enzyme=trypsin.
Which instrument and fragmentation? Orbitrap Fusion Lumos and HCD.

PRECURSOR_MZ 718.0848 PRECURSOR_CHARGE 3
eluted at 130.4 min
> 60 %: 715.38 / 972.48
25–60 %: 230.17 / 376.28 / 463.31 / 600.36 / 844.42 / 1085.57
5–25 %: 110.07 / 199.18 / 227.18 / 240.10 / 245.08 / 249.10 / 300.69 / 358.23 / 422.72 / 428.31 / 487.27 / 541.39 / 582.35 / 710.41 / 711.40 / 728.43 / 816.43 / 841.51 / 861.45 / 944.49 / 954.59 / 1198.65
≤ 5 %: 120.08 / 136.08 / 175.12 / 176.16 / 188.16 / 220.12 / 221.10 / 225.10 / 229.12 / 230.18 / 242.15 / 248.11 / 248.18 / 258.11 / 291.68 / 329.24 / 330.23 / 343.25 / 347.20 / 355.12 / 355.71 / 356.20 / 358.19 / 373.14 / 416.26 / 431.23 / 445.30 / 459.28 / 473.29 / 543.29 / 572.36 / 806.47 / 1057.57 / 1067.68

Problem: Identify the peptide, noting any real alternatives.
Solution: [TMT6plex]-QELDEQILLLQHSK[TMT6plex] - 99%

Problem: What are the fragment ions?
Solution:
y1: 376.28
y2: 463.31
y3^2: 300.69
y4: 728.43
y5: 841.51
y6: 954.59
y7: 1067.68
b1: 358.23
b2: 487.27
b4: 715.38
b5: 844.42
b6: 972.48
b7: 1085.57
b8: 1198.65
y2-H2O: 445.30
y3-H2O: 582.35
y3-H2O^2: 291.68
y4-H2O: 710.41
y4-NH3: 711.40
y4-H2O^2: 355.71
y4-NH3^2: 356.20
a1: 330.23
a2: 459.28
a3: 572.36
a5: 816.43
a6: 944.49
a7: 1057.57
IL-CO internal: 199.18
HS internal: 225.10
IL internal: 227.18
LD internal: 229.12
EQ-H2O internal: 240.10
QI internal: 242.15
DE internal: 245.08
EQ internal: 258.11
DEQ-H2O internal: 355.12
DEQ internal: 373.14
immonium H: 110.07
cleaved tag: 230.17

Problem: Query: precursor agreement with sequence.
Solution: Compared with the calculated m/z (718.0841), the error amounts to +1.0 ppm.